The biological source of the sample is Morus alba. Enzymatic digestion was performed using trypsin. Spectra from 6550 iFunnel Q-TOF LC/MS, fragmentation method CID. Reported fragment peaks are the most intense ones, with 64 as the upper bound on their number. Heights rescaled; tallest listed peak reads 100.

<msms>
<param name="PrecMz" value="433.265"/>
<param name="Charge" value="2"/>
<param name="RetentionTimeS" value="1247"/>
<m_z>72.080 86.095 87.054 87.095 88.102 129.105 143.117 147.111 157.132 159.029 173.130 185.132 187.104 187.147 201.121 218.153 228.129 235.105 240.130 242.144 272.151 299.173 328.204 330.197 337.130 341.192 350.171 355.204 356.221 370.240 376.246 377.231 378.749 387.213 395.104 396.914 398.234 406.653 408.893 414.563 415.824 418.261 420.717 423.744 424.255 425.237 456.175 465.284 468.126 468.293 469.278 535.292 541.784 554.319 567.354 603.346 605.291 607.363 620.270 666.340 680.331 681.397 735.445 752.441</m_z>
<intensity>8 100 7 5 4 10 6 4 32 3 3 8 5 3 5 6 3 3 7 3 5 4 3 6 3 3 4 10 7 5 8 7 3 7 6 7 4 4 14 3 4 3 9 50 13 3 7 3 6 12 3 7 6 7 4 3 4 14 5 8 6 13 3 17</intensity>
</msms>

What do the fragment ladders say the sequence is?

The precursor ion (m/z 433.265, charge 2+) has a neutral mass of 864.515 Da.

y-ion ladder, read starting at the C-terminus, from H2O plus a proton (19.018):
y1 147.111: +128.093 = K
y2 218.153: +71.042 = A
y3 355.204: +137.051 = H
y4 468.293: +113.089 = L/I
y5 567.354: +99.061 = V
y6 681.397: +114.043 = N
y7 752.441: +71.044 = A
Gap from the last y ion to MH+: 113.08 = L/I

b ladder (N-terminus first), start = proton (1.007):
b ion 299.173: +298.166 = a stretch of undetermined residues
b ion 398.234: +99.061 = V

Matched peptide: LANVLHAK. Calculated mass: 864.518 Da. The masses do not tell L from I, so that choice is not read from the ladders.

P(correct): 0.99
Fragment matches: 147.111 [y1+] | 218.153 [y2+] | 355.204 [y3+] | 468.293 [y4+] | 567.354 [y5+] | 681.397 [y6+] | 752.441 [y7+] | 299.173 [b3+] | 398.234 [b4+] | 201.121 [y2-NH3+] | 157.132 [a2+] | 370.240 [a4+] | 424.255 [precursor-H2O++] | 72.080 [imm(V)] | 86.095 [imm(L/I)] | 87.054 [imm(N)]